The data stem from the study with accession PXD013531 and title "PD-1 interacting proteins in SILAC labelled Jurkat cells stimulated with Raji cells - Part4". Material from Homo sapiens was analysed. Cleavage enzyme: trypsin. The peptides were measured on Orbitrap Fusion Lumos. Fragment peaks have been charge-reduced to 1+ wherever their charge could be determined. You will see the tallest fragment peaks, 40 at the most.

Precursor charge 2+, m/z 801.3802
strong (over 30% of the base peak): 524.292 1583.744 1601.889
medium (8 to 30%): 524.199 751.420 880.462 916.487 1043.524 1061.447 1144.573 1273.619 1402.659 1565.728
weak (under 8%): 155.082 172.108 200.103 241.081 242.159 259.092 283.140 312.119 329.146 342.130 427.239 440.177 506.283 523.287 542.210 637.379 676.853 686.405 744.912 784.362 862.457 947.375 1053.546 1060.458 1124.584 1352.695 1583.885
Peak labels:
mz,ion
155.082,internal PG
172.108,a2
200.103,b2
241.081,internal EE-H2O
242.159,y2
259.092,internal EE
283.140,internal PGQ
312.119,b3-NH3
329.146,b3
427.239,y4
440.177,b4-H2O
506.283,y5-H2O
524.292,y5
542.210,b5-NH3
637.379,y6
751.420,y7
862.457,y8-H2O
880.462,y8
947.375,b8-H2O
1043.524,y9
1060.458,b9-H2O
1061.447,b9-NH3
1144.573,y10
1273.619,y11
1402.659,y12
Top candidate: QAEETYENIPGQSK[Label:13C(6)15N(2)] (prob. 99%)
Precursor error: -0.1 ppm
Share of listed intensity explained: 55%
Backbone bonds with an ion: 10 of 13
Neutral mass: 1600.746 Da
Residues whose order the peaks leave open: Q1-A2, G11-Q12, S13-K14